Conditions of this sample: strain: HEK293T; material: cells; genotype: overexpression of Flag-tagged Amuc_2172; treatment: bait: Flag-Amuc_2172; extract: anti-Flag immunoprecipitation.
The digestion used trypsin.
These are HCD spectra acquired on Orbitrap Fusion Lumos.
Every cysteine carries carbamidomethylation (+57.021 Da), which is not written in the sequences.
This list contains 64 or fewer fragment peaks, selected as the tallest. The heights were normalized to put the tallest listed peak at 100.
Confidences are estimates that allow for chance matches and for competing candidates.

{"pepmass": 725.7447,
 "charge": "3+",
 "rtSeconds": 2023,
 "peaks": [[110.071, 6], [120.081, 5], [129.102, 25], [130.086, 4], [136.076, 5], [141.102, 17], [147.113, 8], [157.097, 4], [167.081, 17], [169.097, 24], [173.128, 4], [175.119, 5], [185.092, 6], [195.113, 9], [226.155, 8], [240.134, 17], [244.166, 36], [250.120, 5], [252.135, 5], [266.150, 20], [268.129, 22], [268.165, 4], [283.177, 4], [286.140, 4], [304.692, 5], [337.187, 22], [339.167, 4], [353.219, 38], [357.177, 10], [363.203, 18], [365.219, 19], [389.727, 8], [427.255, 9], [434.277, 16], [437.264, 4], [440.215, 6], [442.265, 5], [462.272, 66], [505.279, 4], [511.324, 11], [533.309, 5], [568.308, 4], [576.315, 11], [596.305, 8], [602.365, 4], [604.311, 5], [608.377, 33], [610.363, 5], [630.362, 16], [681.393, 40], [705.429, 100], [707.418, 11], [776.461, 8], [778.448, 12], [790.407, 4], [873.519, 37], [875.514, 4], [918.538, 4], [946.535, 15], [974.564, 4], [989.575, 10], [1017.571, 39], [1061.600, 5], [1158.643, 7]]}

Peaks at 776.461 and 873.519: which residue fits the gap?
A residue mass of 97.053, that of proline (P), matches the observed gap of 97.058.

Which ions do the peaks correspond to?
147.113: y1, 244.166: y2, 511.324: y5, 608.377: y6, 304.692: y6^2, 705.429: y7, 353.219: y7^2, 776.461: y8, 873.519: y9, 437.264: y9^2, 974.564: y10, 1061.600: y11, 1158.643: y12, 442.265: b4, 681.393: b7, 778.448: b8, 389.727: b8^2, 946.535: b10, 1017.571: b11, 129.102: y1-18, 130.086: y1-17, 226.155: y2-18, 918.538: a10, 989.575: a11, 141.102: internal PA-28, 157.097: internal PS-28, 167.081: internal PS-18, 169.097: internal PA, 185.092: internal PS, 195.113: internal PP, 240.134: internal PAA, 266.150: internal APP, 268.129: internal PST-18, 268.165: internal PAV, 286.140: internal PST, 337.187: internal PAAP, 357.177: internal APST, 363.203: internal PAPP, 365.219: internal PPAV, 462.272: internal PPPAV, 505.279: internal PAAPPA

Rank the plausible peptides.
LKAEPAAPPAAPSTPAPPPAVPK (confidence 99%)